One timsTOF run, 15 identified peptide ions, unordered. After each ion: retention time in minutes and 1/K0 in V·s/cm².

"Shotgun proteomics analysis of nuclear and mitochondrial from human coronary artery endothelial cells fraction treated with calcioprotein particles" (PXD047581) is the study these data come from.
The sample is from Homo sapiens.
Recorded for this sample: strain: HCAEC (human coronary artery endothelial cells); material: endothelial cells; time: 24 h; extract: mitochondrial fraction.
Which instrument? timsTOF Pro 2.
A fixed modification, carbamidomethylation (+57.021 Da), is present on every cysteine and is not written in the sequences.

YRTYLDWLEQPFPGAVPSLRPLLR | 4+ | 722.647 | 51.1 min | 0.985
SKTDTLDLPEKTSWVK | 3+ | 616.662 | 23.5 min | 0.861
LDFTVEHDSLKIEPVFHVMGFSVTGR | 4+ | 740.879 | 46.8 min | 1.000
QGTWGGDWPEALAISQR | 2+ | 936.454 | 42.4 min | 1.159
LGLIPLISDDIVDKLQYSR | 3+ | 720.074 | 51.3 min | 0.893
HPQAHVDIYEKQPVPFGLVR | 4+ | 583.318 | 28.9 min | 0.886
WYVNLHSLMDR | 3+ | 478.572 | 38.0 min | 0.797
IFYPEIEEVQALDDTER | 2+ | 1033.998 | 44.1 min | 1.174
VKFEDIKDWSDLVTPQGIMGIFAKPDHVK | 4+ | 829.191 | 50.3 min | 1.069
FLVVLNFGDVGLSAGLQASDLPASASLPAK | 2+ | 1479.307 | 52.6 min | 1.459
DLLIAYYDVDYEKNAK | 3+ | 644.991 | 37.7 min | 0.917
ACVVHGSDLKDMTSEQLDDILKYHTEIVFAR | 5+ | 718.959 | 44.4 min | 0.956
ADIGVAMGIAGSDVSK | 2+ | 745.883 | 30.6 min | 1.005
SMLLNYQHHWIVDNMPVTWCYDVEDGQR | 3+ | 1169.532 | 45.2 min | 1.117
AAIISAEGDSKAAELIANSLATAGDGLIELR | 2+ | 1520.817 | 51.8 min | 1.520